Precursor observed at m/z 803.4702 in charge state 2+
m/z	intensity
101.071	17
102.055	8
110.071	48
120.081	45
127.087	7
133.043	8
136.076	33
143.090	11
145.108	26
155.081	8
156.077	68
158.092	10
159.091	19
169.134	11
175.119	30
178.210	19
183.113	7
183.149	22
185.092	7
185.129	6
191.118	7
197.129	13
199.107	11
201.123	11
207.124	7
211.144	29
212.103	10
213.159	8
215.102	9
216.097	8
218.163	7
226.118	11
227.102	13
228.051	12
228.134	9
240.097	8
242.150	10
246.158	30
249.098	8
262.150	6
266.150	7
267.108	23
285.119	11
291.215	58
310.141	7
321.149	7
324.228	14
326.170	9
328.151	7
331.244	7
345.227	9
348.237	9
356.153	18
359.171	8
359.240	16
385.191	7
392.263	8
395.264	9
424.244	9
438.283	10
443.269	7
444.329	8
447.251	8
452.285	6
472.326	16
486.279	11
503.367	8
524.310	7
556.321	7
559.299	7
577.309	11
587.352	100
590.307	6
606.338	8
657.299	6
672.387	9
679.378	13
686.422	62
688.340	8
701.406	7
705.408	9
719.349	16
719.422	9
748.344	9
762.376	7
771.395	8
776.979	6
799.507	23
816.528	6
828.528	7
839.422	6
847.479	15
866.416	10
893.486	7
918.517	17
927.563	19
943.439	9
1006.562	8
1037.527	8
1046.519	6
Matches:
#1 [+144.1021]-TLIDVLQPLIAEH	0.99
Modified residues: an iTRAQ 4-plex tag on the N-terminus | Calculated monoisotopic mass: 1604.9259 Da | From protein: Tryptophan--tRNA ligase, cytoplasmic (Wars1, P32921) | Measured neutral mass: 1604.926 Da | Specificity: one end was not made by the enzyme
Fragment ions: 101.071: immonium Q, 102.055: immonium E, 110.071: immonium H, 145.108: tag ion, 156.077: y1, 218.163: a1, 246.158: b1, 267.108: y2-H2O, 285.119: y2, 324.228: int. PLI, 331.244: a2, 356.153: y3, 359.240: b2, 395.264: int. PLIA, 444.329: a3, 452.285: int. LQPL, 472.326: b3, 524.310: int. PLIAE, 559.299: y10-NH3²⁺, 587.352: b4, 672.387: y12-NH3²⁺, 679.378: y6, 686.422: b5, 799.507: b6, 927.563: b7

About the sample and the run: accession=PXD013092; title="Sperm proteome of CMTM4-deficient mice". The analysed material came from Mus musculus. Protease for the digest: trypsin. Run on Q Exactive.